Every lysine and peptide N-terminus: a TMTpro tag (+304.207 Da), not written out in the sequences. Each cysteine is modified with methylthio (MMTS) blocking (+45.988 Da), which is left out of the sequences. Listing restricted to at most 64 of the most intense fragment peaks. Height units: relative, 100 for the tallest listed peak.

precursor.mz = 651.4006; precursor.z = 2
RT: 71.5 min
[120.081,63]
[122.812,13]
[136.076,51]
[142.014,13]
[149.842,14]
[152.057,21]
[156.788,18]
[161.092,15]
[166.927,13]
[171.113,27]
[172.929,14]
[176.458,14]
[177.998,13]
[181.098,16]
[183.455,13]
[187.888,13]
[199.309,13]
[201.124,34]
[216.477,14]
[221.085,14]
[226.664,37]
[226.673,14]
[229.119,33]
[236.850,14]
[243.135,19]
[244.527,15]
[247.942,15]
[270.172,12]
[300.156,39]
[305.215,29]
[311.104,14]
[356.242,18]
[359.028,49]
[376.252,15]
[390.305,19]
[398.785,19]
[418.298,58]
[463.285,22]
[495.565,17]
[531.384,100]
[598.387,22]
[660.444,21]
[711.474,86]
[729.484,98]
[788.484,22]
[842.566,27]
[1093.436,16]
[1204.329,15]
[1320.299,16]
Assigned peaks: 161.092 = y2 +AA; 418.298 = b1 +I; 531.384 = b2 +L; 729.484 = b4 +PT; 842.566 = b5 +L; 711.474 = b4-H2O; 390.305 = a1; 300.156 = int(EAV); 305.215 = whole tag
Candidate sequences:
- ILPTLEAVAA [0.99]
Molecular formula: C54[13C]7H105N11[15N]2O17; Calculated monoisotopic mass: 1300.7927 Da; Share of listed intensity explained: 37%; Backbone bonds with an ion: 5 of 9; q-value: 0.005; Protein's organism: Homo sapiens; Neutral mass: 1300.787 Da; Peptide ends: one end was not made by the enzyme

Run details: In terms of species, the sample is from Homo sapiens. Sample conditions: strain: LNCaP; material: nuclear lysate. Protein digestion was performed with trypsin. The measurements used Orbitrap Exploris 480 as the mass spectrometer and HCD for fragmentation.